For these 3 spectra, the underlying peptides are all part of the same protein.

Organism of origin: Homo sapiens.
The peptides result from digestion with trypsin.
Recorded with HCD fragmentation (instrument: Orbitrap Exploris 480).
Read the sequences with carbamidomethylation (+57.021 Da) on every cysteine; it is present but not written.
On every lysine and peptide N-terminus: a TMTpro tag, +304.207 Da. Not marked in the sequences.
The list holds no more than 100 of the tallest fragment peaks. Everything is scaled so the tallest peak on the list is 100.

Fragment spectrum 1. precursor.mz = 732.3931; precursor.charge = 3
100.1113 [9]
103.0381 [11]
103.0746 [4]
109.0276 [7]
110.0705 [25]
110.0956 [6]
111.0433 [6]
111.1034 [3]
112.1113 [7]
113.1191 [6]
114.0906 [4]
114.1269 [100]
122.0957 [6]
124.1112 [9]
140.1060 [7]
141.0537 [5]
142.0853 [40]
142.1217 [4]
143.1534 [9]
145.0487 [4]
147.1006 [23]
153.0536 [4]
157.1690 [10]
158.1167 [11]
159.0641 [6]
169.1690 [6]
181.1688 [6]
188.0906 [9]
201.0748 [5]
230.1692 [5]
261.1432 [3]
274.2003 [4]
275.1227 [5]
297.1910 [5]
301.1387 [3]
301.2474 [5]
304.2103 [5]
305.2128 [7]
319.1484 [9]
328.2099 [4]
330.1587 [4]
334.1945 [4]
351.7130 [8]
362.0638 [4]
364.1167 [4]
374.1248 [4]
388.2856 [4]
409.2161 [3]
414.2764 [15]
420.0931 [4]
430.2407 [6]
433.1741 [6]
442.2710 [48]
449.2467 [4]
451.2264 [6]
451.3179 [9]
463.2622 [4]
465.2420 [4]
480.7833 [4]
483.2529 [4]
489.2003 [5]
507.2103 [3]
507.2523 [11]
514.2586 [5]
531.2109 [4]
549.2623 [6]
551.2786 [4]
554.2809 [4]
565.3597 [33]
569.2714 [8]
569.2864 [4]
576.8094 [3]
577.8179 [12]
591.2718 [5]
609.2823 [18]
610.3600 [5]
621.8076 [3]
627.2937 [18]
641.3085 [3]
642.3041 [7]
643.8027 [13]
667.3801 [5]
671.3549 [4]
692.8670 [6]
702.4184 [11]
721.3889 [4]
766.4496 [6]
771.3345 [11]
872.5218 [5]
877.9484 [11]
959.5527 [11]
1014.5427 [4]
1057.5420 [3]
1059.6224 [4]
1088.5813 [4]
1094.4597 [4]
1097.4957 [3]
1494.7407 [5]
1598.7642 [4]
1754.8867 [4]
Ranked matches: {"HPAGVY(ph)QVSGLHNK": "secure"}
Ion assignments: 451.3179 [y1] | 565.3597 [y2] | 702.4184 [y3] | 351.7130 [y3++] | 872.5218 [y5] | 959.5527 [y6] | 442.2710 [b1] | 610.3600 [b3] | 667.3801 [b4] | 334.1945 [b4++] | 766.4496 [b5] | 569.2714 [b7++] | 414.2764 [a1] | 110.0705 [imm(H)] | 305.2128 [cleaved tag]

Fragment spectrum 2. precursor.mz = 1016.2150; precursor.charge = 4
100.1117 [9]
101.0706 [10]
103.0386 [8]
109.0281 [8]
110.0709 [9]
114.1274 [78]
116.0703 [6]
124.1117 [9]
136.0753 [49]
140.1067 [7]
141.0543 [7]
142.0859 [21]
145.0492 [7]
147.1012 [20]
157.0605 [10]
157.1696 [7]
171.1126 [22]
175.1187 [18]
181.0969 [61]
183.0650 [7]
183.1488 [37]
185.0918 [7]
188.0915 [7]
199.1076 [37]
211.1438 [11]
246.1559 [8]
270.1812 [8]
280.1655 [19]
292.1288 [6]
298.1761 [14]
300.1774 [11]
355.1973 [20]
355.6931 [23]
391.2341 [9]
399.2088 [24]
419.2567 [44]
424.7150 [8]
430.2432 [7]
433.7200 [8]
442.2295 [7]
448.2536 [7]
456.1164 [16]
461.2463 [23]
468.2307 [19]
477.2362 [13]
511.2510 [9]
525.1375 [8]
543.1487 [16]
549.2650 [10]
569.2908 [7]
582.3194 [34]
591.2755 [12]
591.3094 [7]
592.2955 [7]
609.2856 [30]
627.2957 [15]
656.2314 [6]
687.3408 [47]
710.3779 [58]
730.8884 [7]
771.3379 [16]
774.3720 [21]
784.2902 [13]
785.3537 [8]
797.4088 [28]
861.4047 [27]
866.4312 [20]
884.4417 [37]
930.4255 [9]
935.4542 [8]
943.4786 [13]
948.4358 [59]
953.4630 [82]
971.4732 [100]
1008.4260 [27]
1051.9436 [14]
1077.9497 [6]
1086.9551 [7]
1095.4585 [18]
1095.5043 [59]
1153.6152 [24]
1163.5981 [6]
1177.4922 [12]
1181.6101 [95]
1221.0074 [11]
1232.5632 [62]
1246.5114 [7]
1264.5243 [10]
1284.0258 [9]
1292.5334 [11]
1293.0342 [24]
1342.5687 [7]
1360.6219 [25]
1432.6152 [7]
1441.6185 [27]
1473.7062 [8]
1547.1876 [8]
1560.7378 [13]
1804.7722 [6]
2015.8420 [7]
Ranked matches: {"NYQSSSPLPTVGSSYSSPDY(ph)SLQHFSSSPESQAR": "secure"}
Ion assignments: 175.1187 [y1] | 246.1559 [y2] | 461.2463 [y4] | 687.3408 [y6] | 774.3720 [y7] | 861.4047 [y8] | 948.4358 [y9] | 1095.5043 [y10] | 1232.5632 [y11] | 1360.6219 [y12] | 1473.7062 [y13] | 1560.7378 [y14] | 2015.8420 [y17] | 1008.4260 [y17++] | 1051.9436 [y18++] | 1095.4585 [y19++] | 1292.5334 [y23++] | 419.2567 [b1] | 582.3194 [b2] | 710.3779 [b3] | 797.4088 [b4] | 884.4417 [b5] | 971.4732 [b6] | 1181.6101 [b8] | 930.4255 [y9-H2O] | 1086.9551 [y19-NH3++] | 1284.0258 [y23-NH3++] | 1432.6152 [y26-NH3++] | 866.4312 [b5-H2O] | 953.4630 [b6-H2O] | 1163.5981 [b8-H2O] | 943.4786 [a6] | 1153.6152 [a8] | 171.1126 [PT-CO internal] | 181.0969 [PT-H2O internal] | 183.1488 [PL-CO internal] | 185.0918 [SP internal] | 199.1076 [PT internal] | 211.1438 [PL internal] | 280.1655 [SPL-H2O internal] | 292.1288 [YQ internal] | 298.1761 [SPL internal] | 355.1973 [PTVG internal] | 442.2295 [PTVGS internal] | 456.1164 [PDY(ph) internal] | 543.1487 [SPDY(ph) internal] | 656.2314 [PDY(ph)SL internal] | 784.2902 [PDY(ph)SLQ internal] | 101.0706 [imm(Q)] | 110.0709 [imm(H)] | 136.0753 [imm(Y)] | 1293.0342 [y23++ isotope]

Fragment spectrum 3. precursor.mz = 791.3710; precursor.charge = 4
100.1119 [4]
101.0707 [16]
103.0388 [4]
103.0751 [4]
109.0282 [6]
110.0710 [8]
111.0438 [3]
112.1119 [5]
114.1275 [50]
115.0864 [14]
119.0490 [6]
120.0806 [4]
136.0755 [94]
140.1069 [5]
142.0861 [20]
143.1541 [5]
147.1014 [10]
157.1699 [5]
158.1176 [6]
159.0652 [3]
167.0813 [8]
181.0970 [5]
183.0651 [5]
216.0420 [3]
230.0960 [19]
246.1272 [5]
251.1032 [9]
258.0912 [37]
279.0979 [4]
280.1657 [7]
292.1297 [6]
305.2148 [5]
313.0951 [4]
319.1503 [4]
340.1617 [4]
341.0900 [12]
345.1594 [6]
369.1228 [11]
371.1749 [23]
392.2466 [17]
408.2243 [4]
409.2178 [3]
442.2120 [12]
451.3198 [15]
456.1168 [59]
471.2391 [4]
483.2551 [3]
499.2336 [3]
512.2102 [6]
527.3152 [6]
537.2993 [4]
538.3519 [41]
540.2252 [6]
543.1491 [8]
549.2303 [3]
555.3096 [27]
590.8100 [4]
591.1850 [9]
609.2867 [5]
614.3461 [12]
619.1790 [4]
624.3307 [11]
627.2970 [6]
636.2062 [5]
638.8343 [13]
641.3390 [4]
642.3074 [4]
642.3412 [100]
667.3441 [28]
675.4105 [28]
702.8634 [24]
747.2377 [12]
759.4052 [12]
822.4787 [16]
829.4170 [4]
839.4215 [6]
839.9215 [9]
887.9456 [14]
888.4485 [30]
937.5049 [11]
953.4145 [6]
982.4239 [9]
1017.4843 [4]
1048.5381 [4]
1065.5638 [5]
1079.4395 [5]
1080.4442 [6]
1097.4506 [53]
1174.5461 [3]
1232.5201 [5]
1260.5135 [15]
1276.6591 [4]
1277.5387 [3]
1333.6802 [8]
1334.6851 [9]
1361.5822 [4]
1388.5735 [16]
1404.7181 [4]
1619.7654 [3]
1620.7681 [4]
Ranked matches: {"SYSPY(ph)DYQPCLAGPNQDFHSK": "secure"}
Ion assignments: 451.3198 [y1] | 538.3519 [y2] | 675.4105 [y3] | 822.4787 [y4] | 937.5049 [y5] | 1065.5638 [y6] | 1276.6591 [y8] | 638.8343 [y8++] | 1333.6802 [y9] | 667.3441 [y9++] | 1404.7181 [y10] | 702.8634 [y10++] | 759.4052 [y11++] | 839.4215 [y12++] | 887.9456 [y13++] | 392.2466 [b1] | 555.3096 [b2] | 642.3412 [b3] | 982.4239 [b5] | 1097.4506 [b6] | 1260.5135 [b7] | 1388.5735 [b8] | 1048.5381 [y6-NH3] | 537.2993 [b2-H2O] | 624.3307 [b3-H2O] | 1079.4395 [b6-H2O] | 527.3152 [a2] | 614.3461 [a3] | 1232.5201 [a7] | 230.0960 [PC-CO internal] | 251.1032 [YS internal] | 258.0912 [PC internal] | 279.0979 [DY internal] | 292.1297 [YQ internal] | 313.0951 [PY(ph)-CO internal] | 340.1617 [PNQ internal] | 341.0900 [PY(ph) internal] | 345.1594 [CLA internal] | 371.1749 [PCL internal] | 442.2120 [PCLA internal] | 456.1168 [PY(ph)D internal] | 499.2336 [QPCL internal] | 543.1491 [SPY(ph)D internal] | 591.1850 [YSPY(ph) internal] | 619.1790 [PY(ph)DY internal] | 747.2377 [PY(ph)DYQ internal] | 101.0707 [imm(Q)] | 110.0710 [imm(H)] | 120.0806 [imm(F)] | 136.0755 [imm(Y)] | 216.0420 [imm(Y(ph))] | 305.2148 [cleaved tag] | 839.9215 [y12++ isotope] | 1080.4442 [b6-H2O isotope] | 1334.6851 [y9 isotope]

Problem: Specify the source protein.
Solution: Tensin-1 (TNS1, Q9HBL0).